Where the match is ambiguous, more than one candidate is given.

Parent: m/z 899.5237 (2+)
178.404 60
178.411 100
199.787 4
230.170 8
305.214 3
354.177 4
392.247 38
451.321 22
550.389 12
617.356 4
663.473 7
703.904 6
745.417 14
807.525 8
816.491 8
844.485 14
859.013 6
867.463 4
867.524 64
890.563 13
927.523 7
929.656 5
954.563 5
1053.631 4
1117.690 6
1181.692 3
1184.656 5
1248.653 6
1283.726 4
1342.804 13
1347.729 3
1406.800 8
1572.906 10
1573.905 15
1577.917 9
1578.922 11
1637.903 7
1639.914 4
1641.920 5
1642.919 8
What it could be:
* (+304.21)-SPQQVM(+15.99)GSLVK(+304.21) (confidence 99%)
Modifications: a TMTpro tag on the N-terminus, oxidation on M6 and a TMTpro tag on K11; Formula: C66[13C]14H138N16[15N]4O23S; Calculated mass: 1797.0316 Da; Precursor error: +0.7 ppm; Matched intensity: 52%; Order not fixed by the main ion series: P2-Q3, G7-S8
Annotation: parent-CH4SO++ 867.524; b1+ 392.247; y1+ 451.321; b4+ 745.417; b5+ 844.485; y10-CH4SO+ 1342.804; y6-CH4SO+ 890.563; y2+ 550.389; a5+ 816.491; y10+ 1406.800; y5+ 807.525; b6-CH4SO+ 927.523; y3+ 663.473; b9+ 1248.653; y8-CH4SO+ 1117.690; y10++ 703.904; b9-CH4SO+ 1184.656; y6+ 954.563; b10-CH4SO+ 1283.726; int. PQQ 354.177; b3+ 617.356; y7+ 1053.631; intact tag 305.214; y8+ 1181.692; b10+ 1347.729

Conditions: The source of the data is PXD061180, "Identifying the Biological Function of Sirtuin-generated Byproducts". Sampled organism(s): Homo sapiens. Sample conditions: strain: HCT116; material: cell lysate; extract: soluble fraction after 48-58 °C heat gradient; multiplexed treatments: water control, O-acetyl-ADP-ribose, ADP-ribose, nicotinamide, NAD, AMP (1 mM each). Proteins were subjected to digestion with trypsin. How were the spectra acquired? On Orbitrap Fusion Lumos, using HCD.